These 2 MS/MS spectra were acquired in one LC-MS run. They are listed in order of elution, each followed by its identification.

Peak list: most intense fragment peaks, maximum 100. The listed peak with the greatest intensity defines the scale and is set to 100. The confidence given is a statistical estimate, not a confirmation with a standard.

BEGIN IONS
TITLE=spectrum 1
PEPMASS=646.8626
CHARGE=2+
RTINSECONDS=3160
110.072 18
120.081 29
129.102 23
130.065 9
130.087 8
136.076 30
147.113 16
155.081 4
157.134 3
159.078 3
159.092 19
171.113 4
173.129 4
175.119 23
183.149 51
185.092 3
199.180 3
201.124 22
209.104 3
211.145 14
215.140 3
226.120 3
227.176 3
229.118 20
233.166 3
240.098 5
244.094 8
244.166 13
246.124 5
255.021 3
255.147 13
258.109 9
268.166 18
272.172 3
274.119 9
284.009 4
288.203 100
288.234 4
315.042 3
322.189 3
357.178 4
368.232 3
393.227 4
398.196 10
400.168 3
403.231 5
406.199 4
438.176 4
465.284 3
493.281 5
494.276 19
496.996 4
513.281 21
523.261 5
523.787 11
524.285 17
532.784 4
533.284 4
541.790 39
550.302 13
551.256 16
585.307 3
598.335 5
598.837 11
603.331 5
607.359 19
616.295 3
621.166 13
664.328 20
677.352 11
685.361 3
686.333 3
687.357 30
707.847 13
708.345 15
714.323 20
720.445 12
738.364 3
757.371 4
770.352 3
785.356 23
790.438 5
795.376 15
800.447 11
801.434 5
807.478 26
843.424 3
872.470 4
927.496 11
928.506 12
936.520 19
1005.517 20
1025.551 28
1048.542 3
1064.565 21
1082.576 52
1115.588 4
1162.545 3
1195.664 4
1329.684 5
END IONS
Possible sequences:
* PLGPGALHFDLR | almost certain, 99%
Monoisotopic mass: 1291.7037 Da | Matched intensity: 50% | Species: Homo sapiens | Measured neutral mass: 1291.711 Da
Peak annotations: y1 175.12; y2 288.20; y3 403.23; y4 550.30; y5 687.36; y6 800.45; y8 928.51; y9 1025.55; y9^2 513.28; y10 1082.58; y10^2 541.79; y11 1195.66; y11^2 598.34; b2 211.15; b3 268.17; b6 493.28; b10 1005.52; y10-18 1064.57; y10-18^2 532.78; y10-17^2 533.28; b9-18 872.47; a2 183.15; a6 465.28; int GP 155.08; int LG 171.11; int DL-28 201.12; int PGA 226.12; int DL 229.12; int ALH 322.19; H immonium 110.07; F immonium 120.08

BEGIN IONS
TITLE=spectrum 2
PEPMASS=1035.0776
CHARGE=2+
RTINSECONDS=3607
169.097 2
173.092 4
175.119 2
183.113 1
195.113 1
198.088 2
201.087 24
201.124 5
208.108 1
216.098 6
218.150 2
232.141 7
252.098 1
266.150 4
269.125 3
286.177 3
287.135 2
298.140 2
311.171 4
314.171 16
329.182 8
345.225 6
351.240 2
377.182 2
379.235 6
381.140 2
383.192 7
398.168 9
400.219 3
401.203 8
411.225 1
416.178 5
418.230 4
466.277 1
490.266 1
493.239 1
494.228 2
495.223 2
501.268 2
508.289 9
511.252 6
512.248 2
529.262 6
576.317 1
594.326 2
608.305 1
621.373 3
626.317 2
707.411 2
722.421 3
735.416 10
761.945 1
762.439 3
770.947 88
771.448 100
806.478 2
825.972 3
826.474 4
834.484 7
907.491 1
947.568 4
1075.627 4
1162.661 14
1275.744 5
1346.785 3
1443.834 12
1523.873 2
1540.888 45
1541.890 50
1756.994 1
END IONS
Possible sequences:
* AEISQPPALSQLVNLYLGR | almost certain, 99%
Monoisotopic mass: 2068.1317 Da | Matched intensity: 91% | Species: Homo sapiens | Measured neutral mass: 2068.141 Da
Peak annotations: y1 175.12; y2 232.14; y3 345.23; y4 508.29; y5 621.37; y6 735.42; y7 834.48; y8 947.57; y9 1075.63; y10 1162.66; y11 1275.74; y12 1346.79; y13 1443.83; y13^2 722.42; y14 1540.89; y14^2 770.95; b2 201.09; b3 314.17; b4 401.20; b5 529.26; b6 626.32; b9 907.49; y14-17 1523.87; y14-18^2 761.95; y14-17^2 762.44; y15-18^2 825.97; b4-18 383.19; b5-18 511.25; b6-18 608.31; a2 173.09; a3 286.18; a5 501.27; int PA 169.10; int IS-18 183.11; int PP 195.11; int SQ-18 198.09; int IS 201.12; int SQ 216.10; int PPA 266.15; int ISQ-18 311.17; int ISQ 329.18; int PPAL 379.24; int ALSQ 400.22; int VNLY 490.27; int PPALSQ 594.33; y14^2 iso1 771.45; y15-18^2 iso1 826.47; y14 iso1 1541.89

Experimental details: The sample under study is from Homo sapiens. Method used for fragmentation: HCD.